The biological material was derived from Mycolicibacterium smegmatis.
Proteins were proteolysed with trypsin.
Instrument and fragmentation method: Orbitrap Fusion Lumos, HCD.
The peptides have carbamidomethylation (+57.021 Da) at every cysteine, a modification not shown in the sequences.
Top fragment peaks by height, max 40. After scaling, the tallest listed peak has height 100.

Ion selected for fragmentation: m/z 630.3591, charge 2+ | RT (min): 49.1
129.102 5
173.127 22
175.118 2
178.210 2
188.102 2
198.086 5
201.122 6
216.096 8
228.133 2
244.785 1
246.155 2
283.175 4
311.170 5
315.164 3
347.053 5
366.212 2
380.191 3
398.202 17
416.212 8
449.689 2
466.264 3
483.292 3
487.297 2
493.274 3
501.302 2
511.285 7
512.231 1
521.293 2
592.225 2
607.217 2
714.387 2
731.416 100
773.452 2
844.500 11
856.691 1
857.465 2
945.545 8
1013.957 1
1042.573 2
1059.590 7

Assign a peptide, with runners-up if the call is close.
* SLNTLPFQIAR (99%)

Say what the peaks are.
y6 731.416, a2 173.127, b4-H2O 398.202, y7 844.500, NT internal 216.096, b4 416.212, y8 945.545, y9 1059.590, b5-H2O 511.285, b2 201.122, NT-H2O internal 198.086, b3 315.164, y9-H2O²⁺ 521.293, y2 246.155, y4 487.297, NT-CO internal 188.102, y6²⁺ 366.212, y1 175.118, LN internal 228.133, y6-NH3 714.387

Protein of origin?
Small ribosomal subunit protein uS4 (rpsD, A0QSL7), residues 144 to 154.

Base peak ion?
Identity of m/z 731.416: y6 - the last 6 residues (PFQIAR), charge 1+.

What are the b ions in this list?
b2, b3 and b4.